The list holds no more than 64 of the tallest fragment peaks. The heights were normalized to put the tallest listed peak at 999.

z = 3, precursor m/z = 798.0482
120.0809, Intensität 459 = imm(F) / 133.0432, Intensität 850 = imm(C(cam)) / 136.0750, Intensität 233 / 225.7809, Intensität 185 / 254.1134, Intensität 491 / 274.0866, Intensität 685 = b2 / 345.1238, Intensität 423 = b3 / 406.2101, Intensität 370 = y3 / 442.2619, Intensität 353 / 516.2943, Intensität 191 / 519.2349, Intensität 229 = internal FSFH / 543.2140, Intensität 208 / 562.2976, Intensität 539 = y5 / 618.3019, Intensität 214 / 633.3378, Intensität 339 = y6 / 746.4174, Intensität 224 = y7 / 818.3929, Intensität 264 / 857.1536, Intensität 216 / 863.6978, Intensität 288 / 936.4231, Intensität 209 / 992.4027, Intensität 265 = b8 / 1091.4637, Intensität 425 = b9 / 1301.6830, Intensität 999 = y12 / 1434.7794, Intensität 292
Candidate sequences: {"(ac)-AC(cam)AEFSFHVPSLEELAGVMQK": "strong, 90%"}
Mods: acetylation on the N-terminus and carbamidomethylation on C2 | Intensity explained: 65% | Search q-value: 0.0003 | Source protein: Ester hydrolase C11orf54 (C11orf54, Q9H0W9) | Observed mass: 2391.123 Da

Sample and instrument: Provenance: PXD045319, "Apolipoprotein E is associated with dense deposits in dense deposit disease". Derived from Homo sapiens. The sample: material: laser-microdissected glomeruli (FFPE kidney biopsy). Proteins were proteolysed with trypsin.